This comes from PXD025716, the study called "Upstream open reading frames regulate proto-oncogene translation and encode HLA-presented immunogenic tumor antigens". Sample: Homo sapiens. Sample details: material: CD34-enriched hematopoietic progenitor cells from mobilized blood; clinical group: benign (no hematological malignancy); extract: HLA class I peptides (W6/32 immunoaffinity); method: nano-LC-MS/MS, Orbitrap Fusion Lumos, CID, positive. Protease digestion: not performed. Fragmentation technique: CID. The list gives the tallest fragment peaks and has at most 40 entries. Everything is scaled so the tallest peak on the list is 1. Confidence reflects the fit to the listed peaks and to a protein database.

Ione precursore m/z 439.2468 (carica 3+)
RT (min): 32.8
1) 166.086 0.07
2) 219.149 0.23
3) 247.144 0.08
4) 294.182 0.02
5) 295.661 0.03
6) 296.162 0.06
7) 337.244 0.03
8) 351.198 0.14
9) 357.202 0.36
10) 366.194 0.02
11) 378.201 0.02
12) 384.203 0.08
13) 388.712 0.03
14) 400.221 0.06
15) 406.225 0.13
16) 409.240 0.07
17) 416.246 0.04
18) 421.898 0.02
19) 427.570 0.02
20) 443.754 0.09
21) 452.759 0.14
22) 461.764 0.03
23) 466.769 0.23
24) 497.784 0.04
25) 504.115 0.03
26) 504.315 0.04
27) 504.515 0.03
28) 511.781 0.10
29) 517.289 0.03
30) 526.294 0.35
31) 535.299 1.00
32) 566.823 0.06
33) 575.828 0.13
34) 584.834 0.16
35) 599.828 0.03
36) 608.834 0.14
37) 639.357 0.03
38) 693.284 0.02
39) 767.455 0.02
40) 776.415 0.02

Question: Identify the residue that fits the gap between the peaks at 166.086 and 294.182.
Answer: The spacing of 128.096 matches lysine (K), whose residue mass is 128.095.

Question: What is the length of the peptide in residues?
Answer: 11 residues long.

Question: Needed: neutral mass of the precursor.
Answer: The value is 1314.719 Da, the product of (m/z − 1.00728) and 3.

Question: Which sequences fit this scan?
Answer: VFHTNRGPIKF
Confidence: near certain

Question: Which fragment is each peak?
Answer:
535.299 → y9(2+)
357.202 → y9(3+)
526.294 → y9-H2O(2+)
466.769 → y8(2+)
219.149 → a2
608.834 → y10(2+)
575.828 → b10(2+)
406.225 → y10(3+)
511.781 → b9(2+)
247.144 → b2
384.203 → b3
166.086 → y1
566.823 → b10-H2O(2+)
504.315 → y4
416.246 → y7(2+)
599.828 → y10-H2O(2+)
294.182 → y2
366.194 → b3-H2O
378.201 → b6(2+)